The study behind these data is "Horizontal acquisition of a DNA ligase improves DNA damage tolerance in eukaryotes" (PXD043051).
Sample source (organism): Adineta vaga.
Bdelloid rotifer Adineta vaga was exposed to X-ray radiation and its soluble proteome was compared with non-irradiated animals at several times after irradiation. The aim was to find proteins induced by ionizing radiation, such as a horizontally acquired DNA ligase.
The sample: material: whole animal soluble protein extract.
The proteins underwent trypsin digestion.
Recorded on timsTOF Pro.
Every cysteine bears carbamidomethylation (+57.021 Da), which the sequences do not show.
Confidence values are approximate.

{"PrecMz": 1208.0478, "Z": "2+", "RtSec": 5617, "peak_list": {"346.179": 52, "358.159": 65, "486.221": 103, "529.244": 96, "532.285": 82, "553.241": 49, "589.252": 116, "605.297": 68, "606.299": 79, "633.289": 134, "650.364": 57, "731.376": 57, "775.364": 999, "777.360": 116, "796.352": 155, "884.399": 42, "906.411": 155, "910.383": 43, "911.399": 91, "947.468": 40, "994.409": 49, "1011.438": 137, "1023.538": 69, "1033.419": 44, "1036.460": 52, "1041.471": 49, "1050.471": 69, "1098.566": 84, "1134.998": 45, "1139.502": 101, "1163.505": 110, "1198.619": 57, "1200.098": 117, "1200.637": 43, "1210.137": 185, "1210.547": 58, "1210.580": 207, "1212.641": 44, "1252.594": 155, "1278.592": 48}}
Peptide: DIEQFYNTQIQEMPM(+15.99)NVADL (0.75) or DIEQFYNTQIQEMP(+15.99)MNVADL (0.25)
The site of the modification is ambiguous.
Observed mass: 2414.081 Da
Peaks accounted for (best match):
ion	m/z
y7+	775.36
y8+	906.41
b6+	796.35
b10+	1252.59
b8+	1011.44
b5+	633.29
y10+	1163.51
b4+	486.22
b9+	1139.50
PM(+15.99)NVA internal	529.24
a5+	605.30
b3+	358.16
b8-NH3+	994.41
QFYN internal	553.24
b7+	910.38